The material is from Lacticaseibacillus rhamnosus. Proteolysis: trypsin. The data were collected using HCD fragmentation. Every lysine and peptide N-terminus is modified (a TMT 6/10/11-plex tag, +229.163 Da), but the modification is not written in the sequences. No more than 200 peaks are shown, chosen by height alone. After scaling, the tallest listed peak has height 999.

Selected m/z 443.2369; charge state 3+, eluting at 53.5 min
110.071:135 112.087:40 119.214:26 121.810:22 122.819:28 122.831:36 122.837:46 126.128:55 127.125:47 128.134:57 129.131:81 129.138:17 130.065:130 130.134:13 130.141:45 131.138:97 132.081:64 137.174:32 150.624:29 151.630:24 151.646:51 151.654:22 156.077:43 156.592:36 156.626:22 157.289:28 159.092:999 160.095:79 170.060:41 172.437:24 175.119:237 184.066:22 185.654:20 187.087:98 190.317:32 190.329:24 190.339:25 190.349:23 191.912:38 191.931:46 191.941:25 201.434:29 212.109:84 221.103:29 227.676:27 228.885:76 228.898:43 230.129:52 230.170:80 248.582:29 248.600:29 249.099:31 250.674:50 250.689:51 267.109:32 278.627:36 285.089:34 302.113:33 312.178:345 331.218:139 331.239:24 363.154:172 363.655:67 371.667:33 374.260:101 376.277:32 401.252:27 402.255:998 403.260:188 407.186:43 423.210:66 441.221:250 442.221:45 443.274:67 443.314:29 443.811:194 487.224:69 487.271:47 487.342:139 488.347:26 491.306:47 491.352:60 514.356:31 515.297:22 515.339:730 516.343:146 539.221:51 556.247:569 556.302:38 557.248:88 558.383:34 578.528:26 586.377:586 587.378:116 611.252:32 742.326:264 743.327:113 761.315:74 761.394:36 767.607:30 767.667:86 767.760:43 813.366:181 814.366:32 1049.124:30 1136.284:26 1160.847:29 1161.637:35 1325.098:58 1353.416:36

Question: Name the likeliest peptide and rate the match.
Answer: TAIAWDEHR (0.99)

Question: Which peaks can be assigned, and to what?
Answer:
| m/z | ion |
|---|---|
| 110.071 | immonium H |
| 112.087 | immonium R-NH3 |
| 126.128 | tag reporter |
| 127.125 | tag reporter |
| 128.134 | tag reporter |
| 129.131 | tag reporter |
| 129.138 | tag reporter |
| 130.134 | tag reporter |
| 130.141 | tag reporter |
| 131.138 | tag reporter |
| 156.592 | y2++ |
| 159.092 | immonium W |
| 160.095 | immonium W iso1 |
| 175.119 | y1 |
| 212.109 | y3-H2O++ |
| 230.170 | intact tag |
| 249.099 | internal EH-H2O |
| 267.109 | internal EH |
| 278.627 | y4++ |
| 302.113 | internal WD |
| 312.178 | y2 |
| 331.218 | b1 |
| 363.154 | y5-NH3++ |
| 363.655 | y5-NH3++ iso1 |
| 371.667 | y5++ |
| 374.260 | a2 |
| 402.255 | b2 |
| 403.260 | b2 iso1 |
| 407.186 | y6++ |
| 423.210 | y3-H2O |
| 441.221 | y3 |
| 442.221 | y3 iso1 |
| 487.342 | a3 |
| 488.347 | a3 iso1 |
| 515.339 | b3 |
| 516.343 | b3 iso1 |
| 539.221 | y4-NH3 |
| 556.247 | y4 |
| 557.248 | y4 iso1 |
| 558.383 | a4 |
| 586.377 | b4 |
| 587.378 | b4 iso1 |
| 742.326 | y5 |
| 743.327 | y5 iso1 |
| 813.366 | y6 |
| 814.366 | y6 iso1 |

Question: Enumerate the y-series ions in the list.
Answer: y1, y2, y3, y4, y5 and y6.

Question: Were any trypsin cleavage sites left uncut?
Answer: Missed cleavages: none.

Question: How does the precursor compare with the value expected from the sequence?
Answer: The calculated m/z is 443.2367, so the error is +0.4 ppm.